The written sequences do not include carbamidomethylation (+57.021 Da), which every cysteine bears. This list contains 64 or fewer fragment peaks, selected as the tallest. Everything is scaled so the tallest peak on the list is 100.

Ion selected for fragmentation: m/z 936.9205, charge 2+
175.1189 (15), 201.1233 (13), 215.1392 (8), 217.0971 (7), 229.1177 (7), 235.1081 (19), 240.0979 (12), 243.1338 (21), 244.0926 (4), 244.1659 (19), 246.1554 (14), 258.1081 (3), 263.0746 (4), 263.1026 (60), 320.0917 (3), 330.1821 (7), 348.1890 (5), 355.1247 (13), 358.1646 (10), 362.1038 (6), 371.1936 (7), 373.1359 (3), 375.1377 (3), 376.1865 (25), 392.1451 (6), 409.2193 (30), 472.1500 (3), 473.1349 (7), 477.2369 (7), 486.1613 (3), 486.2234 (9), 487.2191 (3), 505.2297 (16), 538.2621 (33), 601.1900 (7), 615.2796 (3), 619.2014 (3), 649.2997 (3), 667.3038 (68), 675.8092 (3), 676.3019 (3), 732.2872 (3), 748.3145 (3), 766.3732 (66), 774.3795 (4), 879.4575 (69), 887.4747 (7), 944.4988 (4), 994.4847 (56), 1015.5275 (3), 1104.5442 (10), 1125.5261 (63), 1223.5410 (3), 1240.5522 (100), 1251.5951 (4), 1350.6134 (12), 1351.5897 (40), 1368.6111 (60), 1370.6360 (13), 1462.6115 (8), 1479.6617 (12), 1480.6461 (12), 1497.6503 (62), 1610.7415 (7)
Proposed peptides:
* FDIEQDMDLVEEYAR [50%]
* FDLEQDMDLVEEYAR [50%]
Neutral mass: 1871.826 Da
Ions assigned for the leading candidate: 175.1189 = y1 | 201.1233 = internal DI-CO | 215.1392 = internal IE-CO | 229.1177 = internal DI | 235.1081 = a2 | 240.0979 = internal EQ-H2O | 243.1338 = internal IE | 244.0926 = internal QD | 246.1554 = y2 | 258.1081 = internal EQ | 263.1026 = b2 | 348.1890 = a3 | 355.1247 = internal EQD-H2O | 362.1038 = internal DMD | 371.1936 = internal IEQ | 373.1359 = internal EQD | 376.1865 = b3 | 409.2193 = y3 | 477.2369 = a4 | 486.2234 = internal DIEQ | 487.2191 = b4-H2O | 505.2297 = b4 | 538.2621 = y4 | 615.2796 = b5-H2O | 649.2997 = y5-H2O | 667.3038 = y5 | 675.8092 = y11-H2O++ | 676.3019 = y11-NH3++ | 748.3145 = b6 | 766.3732 = y6 | 879.4575 = y7 | 994.4847 = y8 | 1125.5261 = y9 | 1240.5522 = y10 | 1351.5897 = y11-NH3 | 1368.6111 = y11 | 1497.6503 = y12 | 1610.7415 = y13

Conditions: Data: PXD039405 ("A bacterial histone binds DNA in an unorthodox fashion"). Recorded for this sample: organism: Bdellovibrio bacteriovorus; material: cells; extract: whole cell extract; method: Q Exactive, HCD, 120 min gradient. Digestion enzyme: trypsin. The experiment used HCD for fragmentation.